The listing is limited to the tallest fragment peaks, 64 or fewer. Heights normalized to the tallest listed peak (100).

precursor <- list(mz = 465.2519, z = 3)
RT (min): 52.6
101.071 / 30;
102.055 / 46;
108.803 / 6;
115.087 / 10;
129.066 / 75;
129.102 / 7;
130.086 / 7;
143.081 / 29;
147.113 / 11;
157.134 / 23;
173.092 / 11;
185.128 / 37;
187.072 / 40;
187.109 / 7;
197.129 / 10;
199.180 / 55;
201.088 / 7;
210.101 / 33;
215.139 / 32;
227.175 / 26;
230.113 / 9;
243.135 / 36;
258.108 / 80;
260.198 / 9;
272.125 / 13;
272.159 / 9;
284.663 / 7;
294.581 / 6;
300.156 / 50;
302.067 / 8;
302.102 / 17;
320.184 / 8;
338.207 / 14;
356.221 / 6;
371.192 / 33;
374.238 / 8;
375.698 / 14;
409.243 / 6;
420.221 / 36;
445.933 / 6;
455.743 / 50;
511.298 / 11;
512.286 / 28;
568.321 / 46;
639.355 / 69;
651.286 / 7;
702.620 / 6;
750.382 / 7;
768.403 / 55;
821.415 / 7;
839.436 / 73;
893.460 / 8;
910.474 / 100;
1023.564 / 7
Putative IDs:
  AGELIAAEAGHNLK	99%
PTMs: none; Molecular formula: C60H100N18O20; Theoretical neutral mass: 1392.7361 Da; Protein's organism: Liquorilactobacillus hordei; Order taken from the database: A1-G2
Ion assignments:
| m/z | ion |
|---|---|
| 101.071 | a2 |
| 102.055 | immonium E |
| 115.087 | internal AA-CO |
| 129.066 | b2 |
| 129.102 | y1-H2O |
| 130.086 | y1-NH3 |
| 143.081 | internal AA |
| 147.113 | y1 |
| 157.134 | internal IA-CO |
| 173.092 | internal AE-CO |
| 185.128 | internal IA |
| 187.072 | internal GE |
| 199.180 | internal LI-CO |
| 201.088 | internal AE |
| 215.139 | internal EL-CO |
| 227.175 | internal LI |
| 230.113 | a3 |
| 243.135 | internal EL |
| 258.108 | b3 |
| 260.198 | y2 |
| 272.125 | internal AAE |
| 284.663 | y5++ |
| 300.156 | internal GEL |
| 320.184 | y6++ |
| 371.192 | b4 |
| 374.238 | y3 |
| 375.698 | y7-H2O++ |
| 420.221 | y8++ |
| 455.743 | y9++ |
| 511.298 | y4 |
| 512.286 | y10++ |
| 568.321 | y5 |
| 639.355 | y6 |
| 750.382 | y7-H2O |
| 768.403 | y7 |
| 821.415 | y8-H2O |
| 839.436 | y8 |
| 910.474 | y9 |
| 1023.564 | y10 |

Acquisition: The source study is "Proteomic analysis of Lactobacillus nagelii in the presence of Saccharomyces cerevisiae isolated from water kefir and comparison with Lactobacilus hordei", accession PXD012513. Label-free proteomics of water kefir lactic acid bacteria (Lactobacillus nagelii and Lactobacillus hordei) grown alone or in co-culture with Saccharomyces cerevisiae, to predict metabolic exchange between bacteria and yeast. Cultures were grown in water kefir medium for 10 h in triplicate; this dataset holds a single-culture L. hordei run. Recorded for this sample: organism: Liquorilactobacillus hordei; strain: TMW 1.1822; material: whole culture cells; treatment: none (single culture); time: 10 hour; medium: water kefir medium. The digest was prepared with trypsin. Fragment spectra were generated by HCD and measured on Q Exactive HF.